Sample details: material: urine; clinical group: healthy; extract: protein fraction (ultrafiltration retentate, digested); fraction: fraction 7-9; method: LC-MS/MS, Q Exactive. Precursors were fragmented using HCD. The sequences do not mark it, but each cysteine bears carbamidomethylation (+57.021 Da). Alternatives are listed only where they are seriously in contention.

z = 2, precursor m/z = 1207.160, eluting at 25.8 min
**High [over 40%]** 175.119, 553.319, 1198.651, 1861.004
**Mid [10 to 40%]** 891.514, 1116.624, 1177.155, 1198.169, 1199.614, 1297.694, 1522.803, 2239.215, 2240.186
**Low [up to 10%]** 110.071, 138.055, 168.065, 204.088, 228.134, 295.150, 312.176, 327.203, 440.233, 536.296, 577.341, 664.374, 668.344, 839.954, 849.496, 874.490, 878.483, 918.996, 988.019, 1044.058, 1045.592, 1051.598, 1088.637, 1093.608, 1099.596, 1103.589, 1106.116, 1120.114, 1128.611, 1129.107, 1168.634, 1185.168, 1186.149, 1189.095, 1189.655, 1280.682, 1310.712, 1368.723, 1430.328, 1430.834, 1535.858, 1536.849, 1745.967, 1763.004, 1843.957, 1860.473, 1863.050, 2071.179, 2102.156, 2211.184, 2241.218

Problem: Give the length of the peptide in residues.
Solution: Its length is 22 residues.

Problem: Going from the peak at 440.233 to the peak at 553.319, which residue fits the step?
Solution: Difference 113.086, in line with leucine or isoleucine (L/I) (residue mass 113.084).

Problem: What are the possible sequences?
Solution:
1. NLVLHSARPGAPPPQPLDLQHR - 99%

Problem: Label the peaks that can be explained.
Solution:
175.119: y1+
312.176: y2+
440.233: y3+
553.319: y4+
668.344: y5+
878.483: y7+
1103.589: y9+
1297.694: y11+
1368.723: y12+
1522.803: y14+
839.954: y15++
918.996: y17++
1044.058: y19++
1093.608: y20++
228.134: b2+
327.203: b3+
577.341: b5+
664.374: b6+
891.514: b8+
1045.592: b10+
1116.624: b11+
1310.712: b13+
1535.858: b15+
1745.967: b17+
1861.004: b18+
2102.156: b20+
1051.598: b20++
2239.215: b21+
1120.114: b21++
295.150: y2-NH3+
536.296: y4-NH3+
1280.682: y11-NH3+
874.490: b8-NH3+
1099.596: b11-NH3+
1843.957: b18-NH3+
1088.637: a11+
1198.169: prec-H2O++
1198.651: prec-NH3++
110.071: immonium H
1536.849: b15+ isotope

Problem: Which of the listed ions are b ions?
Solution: b2, b3, b5, b6, b8, b10, b11, b13, b15, b17, b18, b20 and b21.